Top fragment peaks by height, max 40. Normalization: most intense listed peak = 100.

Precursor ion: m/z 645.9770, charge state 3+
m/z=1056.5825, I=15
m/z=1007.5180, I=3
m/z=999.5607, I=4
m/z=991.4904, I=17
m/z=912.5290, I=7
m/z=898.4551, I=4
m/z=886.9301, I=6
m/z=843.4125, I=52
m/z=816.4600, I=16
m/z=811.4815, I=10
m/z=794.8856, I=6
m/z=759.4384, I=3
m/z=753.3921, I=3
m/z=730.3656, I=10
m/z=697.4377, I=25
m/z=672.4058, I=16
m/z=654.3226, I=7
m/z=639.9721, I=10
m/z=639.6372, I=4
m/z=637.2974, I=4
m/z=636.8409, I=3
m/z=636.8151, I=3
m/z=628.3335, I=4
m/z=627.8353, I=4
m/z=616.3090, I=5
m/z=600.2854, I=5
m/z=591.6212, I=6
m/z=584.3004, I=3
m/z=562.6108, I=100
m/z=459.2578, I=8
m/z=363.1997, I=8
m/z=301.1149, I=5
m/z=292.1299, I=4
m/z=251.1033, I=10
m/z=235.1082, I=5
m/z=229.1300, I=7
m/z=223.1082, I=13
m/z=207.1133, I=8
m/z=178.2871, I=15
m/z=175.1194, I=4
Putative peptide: YSPELDSHGQYSLPASGK
Assignment confidence: 90%
Modifications: none
Calculated monoisotopic mass: 1934.9010 Da
Mass error: +4.2 ppm
Intensity explained: 52%
Bond coverage: 7 of 17
Protein: Inhibitor of g-type lysozyme (pliG, P76002)
Taxon: Escherichia coli
Precursor neutral mass: 1934.909 Da
Matched peaks: y5+ at 459.2578, y10+ at 1007.5180, y12++ at 616.3090, y14++ at 730.3656, y15++ at 794.8856, y16++ at 843.4125, y16+++ at 562.6108, y17++ at 886.9301, y17+++ at 591.6212, b2+ at 251.1033, a2+ at 223.1082, p-H2O+++ at 639.9721

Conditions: The sample derives from Escherichia coli. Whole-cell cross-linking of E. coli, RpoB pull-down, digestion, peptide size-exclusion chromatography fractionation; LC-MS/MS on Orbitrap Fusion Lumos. Conditions of this sample: fraction: peptide SEC fraction 11. Protein cleavage by trypsin. Setup: Orbitrap Fusion Lumos, HCD.